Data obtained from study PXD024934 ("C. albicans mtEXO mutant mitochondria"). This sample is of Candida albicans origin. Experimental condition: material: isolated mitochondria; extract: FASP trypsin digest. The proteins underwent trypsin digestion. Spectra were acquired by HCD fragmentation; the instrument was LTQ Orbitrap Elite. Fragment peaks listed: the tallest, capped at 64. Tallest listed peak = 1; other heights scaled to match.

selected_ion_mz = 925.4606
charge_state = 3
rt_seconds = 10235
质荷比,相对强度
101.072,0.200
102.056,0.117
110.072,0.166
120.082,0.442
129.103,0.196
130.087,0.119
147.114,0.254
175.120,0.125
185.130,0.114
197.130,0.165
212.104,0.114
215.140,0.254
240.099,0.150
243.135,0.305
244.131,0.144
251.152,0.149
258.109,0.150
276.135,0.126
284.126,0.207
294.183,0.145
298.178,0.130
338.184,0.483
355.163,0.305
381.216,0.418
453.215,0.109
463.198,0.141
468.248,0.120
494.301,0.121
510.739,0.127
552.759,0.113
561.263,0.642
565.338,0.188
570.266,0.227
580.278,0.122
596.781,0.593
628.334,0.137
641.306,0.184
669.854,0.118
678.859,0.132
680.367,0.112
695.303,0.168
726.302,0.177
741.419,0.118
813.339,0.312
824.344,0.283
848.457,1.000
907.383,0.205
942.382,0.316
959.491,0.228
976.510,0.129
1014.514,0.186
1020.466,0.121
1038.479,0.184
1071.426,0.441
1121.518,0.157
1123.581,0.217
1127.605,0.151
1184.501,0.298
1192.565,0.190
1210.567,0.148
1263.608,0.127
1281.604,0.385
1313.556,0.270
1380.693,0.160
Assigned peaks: 147.114: y1 +K, 294.183: y2 +F, 381.216: y3 +S, 494.301: y4 +I, 565.338: y5 +A, 680.367: y6 +D, 848.457: y8 +PA, 976.510: y9 +Q, 1123.581: y10 +F, 1380.693: y12 +EQ, 251.152: b2 +HL, 580.278: b5 +DDV, 695.303: b6 +D, 824.344: b7 +E, 463.198: b8++ +T, 1038.479: b9 +L, 570.266: b10++ +T, 1210.567: b11 +A, 1281.604: b12 +A, 641.306: b12++, 129.103: y1-H2O, 130.087: y1-NH3, 959.491: y9-NH3, 907.383: b8-H2O, 1020.466: b9-H2O, 510.739: b9-H2O++, 1121.518: b10-H2O, 561.263: b10-H2O++, 1192.565: b11-H2O, 596.781: b11-H2O++, 338.184: a3, 185.130: internal AL, 197.130: internal TL-H2O, 215.140: internal TL, 240.099: internal EQ-H2O, 243.135: internal LE, 244.131: internal TAA, 258.109: internal EQ, 276.135: internal QF, 284.126: internal PAD, 355.163: internal PADA, 468.248: internal PADAI, 101.072: Q immonium, 102.056: E immonium, 110.072: H immonium, 120.082: F immonium
First choice: HLDDVDETLTAALEQFQPADAISFK (0.99)
Modifications: none | Calculated monoisotopic mass: 2773.3447 Da | Error: +5.5 ppm | Intensity explained: 76% | Bond coverage: 19 of 24 | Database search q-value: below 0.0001 | Source protein: Acetyl-CoA carboxylase (ACC1, A0A1D8PRR7) | Residues: 1228-1252 | Protein's organism: Candida albicans | Observed mass: 2773.360 Da